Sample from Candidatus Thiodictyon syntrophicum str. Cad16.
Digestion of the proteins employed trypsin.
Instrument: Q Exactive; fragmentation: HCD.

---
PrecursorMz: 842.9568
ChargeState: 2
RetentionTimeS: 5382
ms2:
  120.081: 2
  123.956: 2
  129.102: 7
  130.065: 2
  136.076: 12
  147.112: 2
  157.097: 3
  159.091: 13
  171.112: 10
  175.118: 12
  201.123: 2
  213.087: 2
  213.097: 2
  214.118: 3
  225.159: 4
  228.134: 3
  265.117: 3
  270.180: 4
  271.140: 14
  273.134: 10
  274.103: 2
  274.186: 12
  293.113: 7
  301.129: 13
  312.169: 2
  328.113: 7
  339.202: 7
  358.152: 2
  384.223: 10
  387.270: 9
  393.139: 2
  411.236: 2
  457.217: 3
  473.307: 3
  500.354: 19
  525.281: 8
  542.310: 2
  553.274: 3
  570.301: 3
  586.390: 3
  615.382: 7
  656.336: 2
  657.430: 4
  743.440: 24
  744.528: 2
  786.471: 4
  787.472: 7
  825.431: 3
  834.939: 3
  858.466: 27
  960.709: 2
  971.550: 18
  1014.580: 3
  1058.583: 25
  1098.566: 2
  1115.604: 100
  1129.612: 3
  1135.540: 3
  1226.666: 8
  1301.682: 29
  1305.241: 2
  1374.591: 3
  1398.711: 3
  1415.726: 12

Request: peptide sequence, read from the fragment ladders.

With a charge of 2+, the precursor at m/z 842.9568 amounts to 1683.899 Da as a neutral molecule.

y series | from C-terminus | start H2O + H+ (19.018):
y1 175.118: +156.100 = R
y2 274.186: +99.068 = V
y3 387.270: +113.084 = L/I
y4 500.354: +113.084 = L/I
y5 615.382: +115.028 = D
y6 743.440: +128.058 = Q
y7 858.466: +115.026 = D
y8 971.550: +113.084 = L/I
y9 1058.583: +87.033 = S
y10 1115.604: +57.021 = G
y11 1301.682: +186.078 = W
y12 1415.726: +114.044 = N
Going from the last y ion to the whole peptide (MH+): 269.18 = a mass that would fit L/I + R

We read the b series from the N-terminus, starting from a proton (1.007):
b2 171.112: +170.105 = a mass that would fit A + V, or G + L/I
b3 270.180: +99.068 = V
b4 384.223: +114.043 = N
b5 570.301: +186.078 = W

That gives (170.105 Da)VNWGSLDQDLLVR; these steps do not settle the rest. Leu and Ile weigh the same, so both are written L.

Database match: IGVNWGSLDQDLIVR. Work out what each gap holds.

Gap 170.105 -> IG (170.106)
Peptide mass: 1683.894 Da (calculated).

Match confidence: almost certain, 99%
Ion assignments: 129.102 -> int(GV-CO); 157.097 -> int(GV); 159.091 -> immonium W; 171.112 -> b2; 175.118 -> y1; 201.123 -> int(SL); 214.118 -> int(VN); 270.180 -> b3; 271.140 -> int(GVN); 273.134 -> int(NW-CO); 274.186 -> y2; 301.129 -> int(NW); 358.152 -> int(NWG); 384.223 -> b4; 387.270 -> y3; 457.217 -> int(GVNW); 500.354 -> y4; 542.310 -> a5; 553.274 -> b5-NH3; 570.301 -> b5; 615.382 -> y5; 743.440 -> y6; 858.466 -> y7; 971.550 -> y8; 1058.583 -> y9; 1098.566 -> y10-NH3; 1115.604 -> y10; 1301.682 -> y11; 1415.726 -> y12